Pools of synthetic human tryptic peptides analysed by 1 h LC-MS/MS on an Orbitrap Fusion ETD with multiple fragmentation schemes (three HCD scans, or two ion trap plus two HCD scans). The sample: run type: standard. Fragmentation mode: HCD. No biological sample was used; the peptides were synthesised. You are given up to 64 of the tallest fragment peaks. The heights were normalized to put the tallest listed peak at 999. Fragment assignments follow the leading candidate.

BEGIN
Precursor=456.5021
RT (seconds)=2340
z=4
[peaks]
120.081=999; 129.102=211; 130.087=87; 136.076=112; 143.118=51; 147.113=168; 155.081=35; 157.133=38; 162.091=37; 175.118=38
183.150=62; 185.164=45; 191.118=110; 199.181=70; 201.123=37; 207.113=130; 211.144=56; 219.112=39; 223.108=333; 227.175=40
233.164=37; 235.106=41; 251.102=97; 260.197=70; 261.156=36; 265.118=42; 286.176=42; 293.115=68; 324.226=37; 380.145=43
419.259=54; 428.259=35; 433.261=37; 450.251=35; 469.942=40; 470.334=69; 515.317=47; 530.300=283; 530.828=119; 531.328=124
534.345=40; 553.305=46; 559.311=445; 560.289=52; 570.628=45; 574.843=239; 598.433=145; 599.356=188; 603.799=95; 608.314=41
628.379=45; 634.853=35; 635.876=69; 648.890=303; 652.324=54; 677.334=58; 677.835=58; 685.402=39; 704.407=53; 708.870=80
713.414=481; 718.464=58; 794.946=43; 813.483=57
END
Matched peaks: 147.11 -> y1+ +K, 260.20 -> y2+ +L, 470.33 -> y4+ +PL, 530.83 -> y9++, 599.36 -> y10++ +H, 648.89 -> y11++ +V, 713.41 -> y12++ +E, 794.95 -> y13++ +Y, 530.30 -> y13+++, 559.31 -> y14+++ +S, 235.11 -> b2+ +FS, 677.33 -> b11++, 129.10 -> y1-H2O+, 130.09 -> y1-NH3+, 704.41 -> y12-H2O++, 207.11 -> a2+, 183.15 -> internal IP-CO, 199.18 -> internal LL-CO, 211.14 -> internal IP, 223.11 -> internal SY-CO, 227.18 -> internal LL, 251.10 -> internal SY, 265.12 -> internal YE-CO, 293.12 -> internal YE, 324.23 -> internal IPL, 380.15 -> internal SYE, 428.26 -> internal RTGI, 120.08 -> imm(F), 136.08 -> imm(Y), 531.33 -> y9++ isotope, 677.84 -> b11++ isotope
Peptide candidates:
  FSYEVHYRTGIPLLK, 0.99
Mods: none
Elemental formula: C87H131N21O22
Monoisotopic mass: 1821.9778 Da
Error: +0.8 ppm
Matched intensity: 72%
Bonds covered: 9 of 14